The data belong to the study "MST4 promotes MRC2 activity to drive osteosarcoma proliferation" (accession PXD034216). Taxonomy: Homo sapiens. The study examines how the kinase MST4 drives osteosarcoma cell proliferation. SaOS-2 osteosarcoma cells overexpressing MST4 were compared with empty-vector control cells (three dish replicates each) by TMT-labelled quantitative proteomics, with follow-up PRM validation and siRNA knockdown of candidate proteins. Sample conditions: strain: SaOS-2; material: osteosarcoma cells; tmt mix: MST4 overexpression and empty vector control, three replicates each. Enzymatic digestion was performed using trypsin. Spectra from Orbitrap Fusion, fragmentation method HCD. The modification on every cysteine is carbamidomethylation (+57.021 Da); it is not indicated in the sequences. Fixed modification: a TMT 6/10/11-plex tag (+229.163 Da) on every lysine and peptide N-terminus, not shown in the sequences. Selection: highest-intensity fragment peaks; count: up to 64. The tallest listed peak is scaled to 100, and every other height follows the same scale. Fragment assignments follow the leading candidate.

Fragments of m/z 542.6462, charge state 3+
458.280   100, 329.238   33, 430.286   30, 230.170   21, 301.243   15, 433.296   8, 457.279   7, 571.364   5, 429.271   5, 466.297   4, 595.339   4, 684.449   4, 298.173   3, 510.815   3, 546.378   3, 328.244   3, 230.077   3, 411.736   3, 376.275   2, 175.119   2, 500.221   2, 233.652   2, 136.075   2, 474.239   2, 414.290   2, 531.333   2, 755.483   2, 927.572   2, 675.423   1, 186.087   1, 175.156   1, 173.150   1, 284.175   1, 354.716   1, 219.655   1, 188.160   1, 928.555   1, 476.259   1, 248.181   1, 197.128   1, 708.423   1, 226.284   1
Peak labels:
ion	m/z
y1	376.275
y2	433.296
y3	546.378
y4	675.423
b1	329.238
b2	466.297
b2^2	233.652
b3	595.339
b3^2	298.173
b4	708.423
b4^2	354.716
b5^2	411.736
b6^2	476.259
a1	301.243
intact tag	230.170
Rank 1: VHELNEEIGK
Posterior probability: 99%
Modifications: only the fixed ones; Calculated monoisotopic mass: 1624.9190 Da; Share of listed intensity explained: 36%; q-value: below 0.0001; Residues whose order the peaks leave open: none